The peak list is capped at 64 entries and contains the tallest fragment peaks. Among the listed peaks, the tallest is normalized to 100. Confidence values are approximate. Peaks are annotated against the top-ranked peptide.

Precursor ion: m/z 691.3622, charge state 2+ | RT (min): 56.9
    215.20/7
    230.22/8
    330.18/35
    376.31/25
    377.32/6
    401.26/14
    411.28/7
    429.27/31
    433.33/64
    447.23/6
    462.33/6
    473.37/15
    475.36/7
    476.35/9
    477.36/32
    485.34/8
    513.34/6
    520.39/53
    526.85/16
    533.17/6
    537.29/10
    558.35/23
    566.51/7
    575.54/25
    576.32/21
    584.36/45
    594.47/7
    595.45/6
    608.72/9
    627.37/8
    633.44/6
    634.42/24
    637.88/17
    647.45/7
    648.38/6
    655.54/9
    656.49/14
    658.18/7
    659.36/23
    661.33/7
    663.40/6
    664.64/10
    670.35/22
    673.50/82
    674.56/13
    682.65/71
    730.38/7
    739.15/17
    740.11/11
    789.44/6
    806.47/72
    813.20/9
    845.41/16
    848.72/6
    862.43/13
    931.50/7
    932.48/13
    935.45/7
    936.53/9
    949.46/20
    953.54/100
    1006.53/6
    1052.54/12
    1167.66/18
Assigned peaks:
mz,ion
376.31,y1
433.33,y2
520.39,y3
634.42,y4
806.47,y6
953.54,y7
477.36,y7++
1052.54,y8
526.85,y8++
1167.66,y9
584.36,y9++
215.20,b2
330.18,b3
429.27,b4
862.43,b8
949.46,b9
1006.53,b10
789.44,y6-NH3
935.45,y7-H2O
936.53,y7-NH3
411.28,b4-H2O
558.35,b5-H2O
730.38,b7-H2O
845.41,b8-NH3
931.50,b9-H2O
932.48,b9-NH3
401.26,a4
663.40,a6
682.65,prec-H2O++
377.32,y1 isotope
Proposed sequence: TIDVFDGNSGK[TMT6plex] (prob. 0.99)
Mods: a TMT 6/10/11-plex tag on K11
Formula: C57[13C]4H97N14[15N]O21
Calculated monoisotopic mass: 1380.7088 Da
Intensity explained: 64%
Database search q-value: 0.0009
Protein match: DNA damage-binding protein 2 (DDB2, Q92466)
Protein's organism: Homo sapiens
Precursor neutral mass: 1380.710 Da
Order taken from the database: T1-I2, D6-G7

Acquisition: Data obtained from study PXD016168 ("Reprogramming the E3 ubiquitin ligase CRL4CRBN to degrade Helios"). Species of origin: Homo sapiens. The sample: run type: fraction series; strain: Jurkat; material: cells; health: T-cell acute lymphoblastic leukemia cell line; time: 4 hours; tmt channels: vehicle (DMSO) x3, ALV1 1 µM, ALV2 1 µM; fraction: 24. Enzymatic digestion was performed using trypsin. Fragmentation was carried out by CID, with Orbitrap Fusion Lumos as the instrument. The fragment scans are low resolution (about ±0.5 m/z).